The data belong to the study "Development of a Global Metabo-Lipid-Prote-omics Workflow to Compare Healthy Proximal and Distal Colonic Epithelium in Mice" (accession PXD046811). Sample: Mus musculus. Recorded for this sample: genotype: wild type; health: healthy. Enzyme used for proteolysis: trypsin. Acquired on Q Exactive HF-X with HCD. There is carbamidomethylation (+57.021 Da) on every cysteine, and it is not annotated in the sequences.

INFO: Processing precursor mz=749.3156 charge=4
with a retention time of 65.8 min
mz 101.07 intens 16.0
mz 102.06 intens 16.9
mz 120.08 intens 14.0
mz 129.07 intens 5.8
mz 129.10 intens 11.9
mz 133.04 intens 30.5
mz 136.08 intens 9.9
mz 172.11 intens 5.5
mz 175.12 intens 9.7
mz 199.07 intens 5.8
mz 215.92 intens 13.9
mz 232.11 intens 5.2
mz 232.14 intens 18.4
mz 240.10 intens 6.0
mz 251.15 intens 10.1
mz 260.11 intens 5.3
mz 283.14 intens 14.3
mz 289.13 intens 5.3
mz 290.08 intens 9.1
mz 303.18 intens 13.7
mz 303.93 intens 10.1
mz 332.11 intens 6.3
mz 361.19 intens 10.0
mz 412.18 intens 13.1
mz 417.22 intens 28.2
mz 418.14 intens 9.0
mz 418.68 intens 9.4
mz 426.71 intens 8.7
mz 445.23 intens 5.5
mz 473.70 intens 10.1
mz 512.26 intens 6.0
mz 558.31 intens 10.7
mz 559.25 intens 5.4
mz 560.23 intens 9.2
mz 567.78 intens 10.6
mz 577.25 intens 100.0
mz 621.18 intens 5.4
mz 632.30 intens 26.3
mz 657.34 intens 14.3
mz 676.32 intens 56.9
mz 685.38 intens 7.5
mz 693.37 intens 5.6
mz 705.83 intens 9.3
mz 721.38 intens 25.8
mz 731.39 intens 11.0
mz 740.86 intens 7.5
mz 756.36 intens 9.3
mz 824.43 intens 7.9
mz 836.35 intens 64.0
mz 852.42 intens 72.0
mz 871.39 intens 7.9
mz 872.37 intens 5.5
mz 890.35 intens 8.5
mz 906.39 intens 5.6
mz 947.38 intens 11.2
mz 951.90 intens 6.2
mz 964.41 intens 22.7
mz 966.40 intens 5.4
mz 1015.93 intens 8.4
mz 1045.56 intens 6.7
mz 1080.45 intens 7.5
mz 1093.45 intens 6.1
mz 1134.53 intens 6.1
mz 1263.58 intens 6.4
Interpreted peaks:
175.12 → y1 +R
232.14 → y2 +G
303.18 → y3 +A
417.22 → y4 +N
577.25 → y5 +C
289.13 → y5++
676.32 → y6 +V
836.35 → y7 +C
418.68 → y7++
964.41 → y8 +Q
1093.45 → y9 +E
251.15 → b2 +LH
445.23 → b4 +GH
558.31 → b5 +L
721.38 → b6 +Y
361.19 → b6++
852.42 → b7 +M
426.71 → b7++
567.78 → b10++ +PGQ
1263.58 → b11 +E
632.30 → b11++
705.83 → b12++ +F
756.36 → b13++ +T
871.39 → b15++ +N[Deamidated]D
1015.93 → b17++ +CE
560.23 → y5-NH3
947.38 → y8-NH3
824.43 → a7
129.07 → int AG
232.11 → int CV-CO
260.11 → int CV
283.14 → int PGQ
290.08 → int CE
332.11 → int TN[Deamidated]D
418.14 → int CEQ
101.07 → Imm-Q
102.06 → Imm-E
120.08 → Imm-F
133.04 → Imm-C(cam)
136.08 → Imm-Y
What it could be: {"LHGHLYMPGQEFTN[Deamidated]DCEQCVCNAGR": "95%"}
Molecular formula: C123H184N38O42S4; Mass error: +0.7 ppm; Matched intensity: 79%; Source protein: Mucin-2 (Muc2, Q80Z19); Residues: 353-377; Species: Mus musculus; Observed mass: 2993.233 Da; Order not shown by the fragments: L1-H2, G3-H4, P8-Q10, N14-D15